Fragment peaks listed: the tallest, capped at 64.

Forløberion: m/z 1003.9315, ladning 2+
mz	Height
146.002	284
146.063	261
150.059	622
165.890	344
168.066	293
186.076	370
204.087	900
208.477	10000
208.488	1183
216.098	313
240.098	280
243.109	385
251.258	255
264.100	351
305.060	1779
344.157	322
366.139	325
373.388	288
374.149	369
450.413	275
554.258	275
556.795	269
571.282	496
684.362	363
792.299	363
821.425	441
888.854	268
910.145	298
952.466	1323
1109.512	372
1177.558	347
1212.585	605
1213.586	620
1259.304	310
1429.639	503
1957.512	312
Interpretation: NTQNLLHMPYGC(cam)GEQNM
How sure: confident, 99%
Theoretical neutral mass: 2005.8445 Da
Bond coverage: 10 of 16
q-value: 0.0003
Measured neutral mass: 2005.848 Da
Termini: one end was not made by the enzyme
Fragment ions: 150.059 [y1+] | 216.098 [b2+] | 264.100 [y2+] | 344.157 [b3+] | 374.149 [y3-H2O+] | 554.258 [b5-NH3+] | 571.282 [b5+] | 684.362 [b6+] | 821.425 [b7+] | 952.466 [b8+] | 1212.585 [b10+] | 1213.586 [b10+ M+1] | 1429.639 [b12+]

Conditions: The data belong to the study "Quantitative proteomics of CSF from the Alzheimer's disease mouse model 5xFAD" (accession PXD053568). The sample originates from Mus musculus. Recorded for this sample: material: cerebrospinal fluid. The protease here was trypsin. MS2 spectra: HCD, acquired on Q Exactive HF.